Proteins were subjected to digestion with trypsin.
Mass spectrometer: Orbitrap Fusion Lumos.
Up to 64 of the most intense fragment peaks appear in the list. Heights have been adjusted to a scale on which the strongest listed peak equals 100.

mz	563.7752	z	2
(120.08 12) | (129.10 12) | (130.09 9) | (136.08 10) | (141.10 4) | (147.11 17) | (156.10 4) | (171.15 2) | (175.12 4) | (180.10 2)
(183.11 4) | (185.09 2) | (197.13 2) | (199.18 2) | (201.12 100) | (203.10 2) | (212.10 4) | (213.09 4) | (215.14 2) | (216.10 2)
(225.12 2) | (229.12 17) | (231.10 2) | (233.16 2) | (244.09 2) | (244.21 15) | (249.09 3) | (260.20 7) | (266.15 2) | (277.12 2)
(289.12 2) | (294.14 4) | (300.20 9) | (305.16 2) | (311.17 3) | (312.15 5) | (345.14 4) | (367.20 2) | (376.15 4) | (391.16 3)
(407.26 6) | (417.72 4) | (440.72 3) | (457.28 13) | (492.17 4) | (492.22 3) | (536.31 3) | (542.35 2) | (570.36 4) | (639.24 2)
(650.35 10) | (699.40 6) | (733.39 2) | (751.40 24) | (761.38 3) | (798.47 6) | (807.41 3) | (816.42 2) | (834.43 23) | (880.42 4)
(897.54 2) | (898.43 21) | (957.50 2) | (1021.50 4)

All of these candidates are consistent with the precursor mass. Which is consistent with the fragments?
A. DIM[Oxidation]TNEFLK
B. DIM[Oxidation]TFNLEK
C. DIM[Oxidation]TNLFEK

A; DIM[Oxidation]TNEFLK. Match counts for b and y ions: 9 for A, 6 for B and 7 for C.

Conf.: 99%
Ions assigned:
mz,ion
120.08,F immonium
129.10,y1-H2O
130.09,y1-NH3
147.11,y1
201.12,a2
216.10,internal TN
229.12,b2
244.09,internal NE
249.09,internal M[Oxidation]T
260.20,y2
277.12,internal EF
312.15,b3-CH4SO
345.14,internal TNE
367.20,y6-H2O(2+)
376.15,b3
391.16,internal NEF
407.26,y3
440.72,y7-H2O(2+)
536.31,y4
650.35,y5
733.39,y6-H2O
751.40,y6
834.43,y7-CH4SO
880.42,y7-H2O
898.43,y7
Another precursor seems to contribute: ETVVEIPNVK/2 at m/z 564.32, with b2 231.10, y4 457.28, y5 570.36, y6 699.40, y7 798.47, y8 897.54